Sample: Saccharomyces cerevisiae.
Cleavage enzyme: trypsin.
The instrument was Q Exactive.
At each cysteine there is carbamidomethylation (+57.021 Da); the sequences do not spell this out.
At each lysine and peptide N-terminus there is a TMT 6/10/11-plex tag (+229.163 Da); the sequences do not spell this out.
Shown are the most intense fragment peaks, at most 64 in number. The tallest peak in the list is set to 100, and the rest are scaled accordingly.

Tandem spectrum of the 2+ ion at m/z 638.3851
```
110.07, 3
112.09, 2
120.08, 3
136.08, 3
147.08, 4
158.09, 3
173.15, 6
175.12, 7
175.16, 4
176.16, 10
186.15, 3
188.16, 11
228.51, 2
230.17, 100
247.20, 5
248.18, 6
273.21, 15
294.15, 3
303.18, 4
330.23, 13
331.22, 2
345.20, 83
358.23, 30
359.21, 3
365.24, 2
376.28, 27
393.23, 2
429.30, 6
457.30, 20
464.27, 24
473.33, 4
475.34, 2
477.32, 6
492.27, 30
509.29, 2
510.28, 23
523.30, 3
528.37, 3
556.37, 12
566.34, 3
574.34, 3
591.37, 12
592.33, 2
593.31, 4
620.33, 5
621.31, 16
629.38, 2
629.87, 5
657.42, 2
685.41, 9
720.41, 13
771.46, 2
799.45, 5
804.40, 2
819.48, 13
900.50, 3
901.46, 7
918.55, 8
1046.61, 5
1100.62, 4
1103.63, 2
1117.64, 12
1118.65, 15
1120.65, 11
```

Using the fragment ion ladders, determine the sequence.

The precursor's neutral mass is 1274.756 Da, given m/z 638.3851 and charge 2+.

We read the y series from the C-terminus, starting from water plus a proton (19.018):
y1 376.28: +357.26 = K(+229.16)
y2 477.32: +101.04 = T
y3 591.37: +114.05 = N
y4 720.41: +129.04 = E
y5 819.48: +99.07 = V
y6 918.55: +99.07 = V
Going from the last y ion to the whole peptide (MH+): 357.21 = Q with the terminal +229.16

b fragments, read from the N-terminus, starting with one proton (1.007):
b1 358.23: +357.22 = Q with the terminal +229.16
b2 457.30: +99.07 = V
b3 556.37: +99.07 = V
b4 685.41: +129.04 = E
b5 799.45: +114.04 = N
b6 900.50: +101.05 = T
Difference between MH+ less water and the last b ion: 357.25 = K(+229.16)

The match is the peptide QVVENTK. Its calculated mass is 1274.760 Da.

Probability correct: 99%
Marked peaks: 376.28 y1; 477.32 y2; 591.37 y3; 720.41 y4; 819.48 y5; 918.55 y6; 358.23 b1; 457.30 b2; 556.37 b3; 685.41 b4; 799.45 b5; 900.50 b6; 574.34 y3-NH3; 330.23 a1; 429.30 a2; 528.37 a3; 657.42 a4; 771.46 a5; 629.38 precursor-H2O 2+; 629.87 precursor-NH3 2+; 230.17 cleaved tag